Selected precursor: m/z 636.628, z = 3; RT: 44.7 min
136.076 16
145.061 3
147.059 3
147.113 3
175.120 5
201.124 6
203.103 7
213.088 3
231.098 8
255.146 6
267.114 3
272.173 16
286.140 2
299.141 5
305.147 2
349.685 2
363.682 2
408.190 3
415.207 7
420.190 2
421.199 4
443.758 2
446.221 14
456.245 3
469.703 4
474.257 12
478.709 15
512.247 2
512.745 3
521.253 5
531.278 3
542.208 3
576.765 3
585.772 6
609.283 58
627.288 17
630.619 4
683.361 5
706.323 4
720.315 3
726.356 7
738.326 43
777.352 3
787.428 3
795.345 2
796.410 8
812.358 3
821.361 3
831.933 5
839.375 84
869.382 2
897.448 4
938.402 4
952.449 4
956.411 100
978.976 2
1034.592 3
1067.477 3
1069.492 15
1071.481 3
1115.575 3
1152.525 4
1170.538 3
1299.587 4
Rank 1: SGNRPDVDDITEYC[+71.0371]PR
Posterior probability: 0.90
Share of listed intensity explained: 81%
Cleavages seen: 12 of 15
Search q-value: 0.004
Protein: Receptor-interacting serine/threonine-protein kinase 1 (RIPK1, Q13546)
Protein positions: 243-258
Protein's organism: Homo sapiens
Neutral mass: 1906.862 Da
Fragment ions:
mz,ion
136.076,immonium Y
145.061,b2
175.120,y1
203.103,int. TE-CO
213.088,int. PD
231.098,int. TE
255.146,y2-NH3
272.173,y2
305.147,y4²⁺
363.682,b7²⁺
415.207,b4
420.190,y6²⁺
421.199,b8²⁺
446.221,y3
469.703,b9-H2O²⁺
478.709,b9²⁺
542.208,int. PDVDD
576.765,b11-H2O²⁺
585.772,b11²⁺
609.283,y4
627.288,b6
630.619,precursor-H2O³⁺
720.315,y5-H2O
726.356,b7
738.326,y5
821.361,y6-H2O
839.375,y6
938.402,b9-H2O
956.411,b9
1067.477,y8
1069.492,b10
1152.525,b11-H2O
1170.538,b11
1299.587,b12

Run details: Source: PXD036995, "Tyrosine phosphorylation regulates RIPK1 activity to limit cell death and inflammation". organism=Homo sapiens. Experimental condition: strain: HEK293T; material: cells; genotype: overexpression of Flag-tagged human RIPK1; treatment: anti-Flag pull-down of Flag-RIPK1; extract: anti-Flag immunoprecipitate, in-gel tryptic digest. Digestion: trypsin. The peptide ions were fragmented by HCD; the mass spectrometer was Orbitrap Fusion.